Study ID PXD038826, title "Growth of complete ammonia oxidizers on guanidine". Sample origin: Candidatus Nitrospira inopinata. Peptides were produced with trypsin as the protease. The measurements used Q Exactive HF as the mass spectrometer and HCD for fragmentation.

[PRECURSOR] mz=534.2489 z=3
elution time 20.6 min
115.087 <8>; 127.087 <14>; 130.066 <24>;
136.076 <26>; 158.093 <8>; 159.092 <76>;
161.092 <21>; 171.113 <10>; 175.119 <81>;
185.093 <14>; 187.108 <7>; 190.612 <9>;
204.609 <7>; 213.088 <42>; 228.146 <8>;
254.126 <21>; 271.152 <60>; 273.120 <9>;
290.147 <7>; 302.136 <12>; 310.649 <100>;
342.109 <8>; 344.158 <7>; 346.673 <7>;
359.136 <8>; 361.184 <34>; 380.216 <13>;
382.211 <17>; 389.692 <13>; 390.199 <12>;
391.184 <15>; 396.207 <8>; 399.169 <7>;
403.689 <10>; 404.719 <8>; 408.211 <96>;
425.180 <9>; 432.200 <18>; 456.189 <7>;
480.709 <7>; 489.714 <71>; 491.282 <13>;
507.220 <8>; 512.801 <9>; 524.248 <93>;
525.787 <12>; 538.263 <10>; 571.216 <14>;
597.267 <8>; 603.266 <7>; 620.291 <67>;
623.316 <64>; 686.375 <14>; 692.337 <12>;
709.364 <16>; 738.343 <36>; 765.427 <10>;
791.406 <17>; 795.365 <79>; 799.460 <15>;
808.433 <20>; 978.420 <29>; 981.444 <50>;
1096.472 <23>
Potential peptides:
#1 NRHPDWGDVYADR, very high
Mods: none
Elemental formula: C69H97N23O22
Error: +4.4 ppm
Backbone bonds with an ion: 11 of 12
Protein's organism: Candidatus Nitrospira
Stretches of unproven order: N1-R2
Peak assignments: 310.649 (b5(2+)) | 408.211 (b3) | 524.248 (y4) | 175.119 (y1) | 795.365 (y7) | 159.092 (W immonium) | 489.714 (b8(2+)) | 620.291 (b5) | 623.316 (y5) | 271.152 (b2) | 981.444 (y8) | 213.088 (int. PD) | 738.343 (y6) | 361.184 (y3) | 978.420 (b8) | 136.076 (Y immonium) | 1096.472 (y9) | 254.126 (b2-NH3) | 432.200 (b7(2+)) | 391.184 (b3-NH3) | 571.216 (int. PDWGD) | 185.093 (int. PD-CO) | 380.216 (a3) | 390.199 (b3-H2O) | 302.136 (b5-NH3(2+)) | 403.689 (b6(2+)) | 273.120 (y2-NH3) | 158.093 (y1-NH3) | 507.220 (y4-NH3) | 359.136 (int. DWG) | 597.267 (y10(2+)) | 480.709 (b8-H2O(2+)) | 290.147 (y2) | 204.609 (b3(2+)) | 344.158 (y3-NH3) | 456.189 (int. PDWG) | 399.169 (int. PDW) | 603.266 (b5-NH3)